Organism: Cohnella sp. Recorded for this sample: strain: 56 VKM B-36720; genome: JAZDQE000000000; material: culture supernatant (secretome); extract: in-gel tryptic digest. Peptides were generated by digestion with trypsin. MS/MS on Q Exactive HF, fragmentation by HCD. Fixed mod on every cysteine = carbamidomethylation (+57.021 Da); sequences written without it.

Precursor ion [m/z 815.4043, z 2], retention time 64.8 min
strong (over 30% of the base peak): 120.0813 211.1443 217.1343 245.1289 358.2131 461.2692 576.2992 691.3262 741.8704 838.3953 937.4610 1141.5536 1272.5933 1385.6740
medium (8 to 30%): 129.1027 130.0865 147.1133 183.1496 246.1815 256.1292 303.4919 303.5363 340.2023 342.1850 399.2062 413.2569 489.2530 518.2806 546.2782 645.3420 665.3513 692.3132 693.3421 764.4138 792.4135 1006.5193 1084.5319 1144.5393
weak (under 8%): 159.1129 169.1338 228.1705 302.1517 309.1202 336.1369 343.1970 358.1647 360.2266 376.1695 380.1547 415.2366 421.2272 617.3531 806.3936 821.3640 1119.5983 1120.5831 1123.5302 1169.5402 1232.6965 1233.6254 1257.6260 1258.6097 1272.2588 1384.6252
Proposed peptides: {"FPLMGFVFDDTNVK": 0.99}
Modifications: none
Chemical formula: C77H112N16O21S
Error: +2.0 ppm
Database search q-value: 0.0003
Observed mass: 1628.794 Da
Residues whose order the peaks leave open: none
Matched peaks: 120.0813 [imm F]; 129.1027 [y1-H2O]; 130.0865 [y1-NH3]; 147.1133 [y1]; 183.1496 [PL-CO internal]; 211.1443 [PL internal]; 217.1343 [a2]; 228.1705 [y2-H2O]; 245.1289 [b2]; 246.1815 [y2]; 302.1517 [LMG internal]; 336.1369 [MGF internal]; 340.2023 [b3-H2O]; 342.1850 [PLM internal]; 343.1970 [y3-NH3]; 358.2131 [b3]; 360.2266 [y3]; 399.2062 [PLMG internal]; 461.2692 [y4]; 489.2530 [b4]; 518.2806 [a5]; 546.2782 [b5]; 576.2992 [y5]; 645.3420 [PLMGFV internal]; 665.3513 [a6]; 691.3262 [y6]; 693.3421 [b6]; 741.8704 [y13++]; 764.4138 [a7]; 792.4135 [b7]; 806.3936 [p-H2O++]; 821.3640 [y7-NH3]; 838.3953 [y7]; 937.4610 [y8]; 1084.5319 [y9]; 1141.5536 [y10]; 1169.5402 [b10]; 1272.5933 [y11]; 1384.6252 [b12]; 1385.6740 [y12]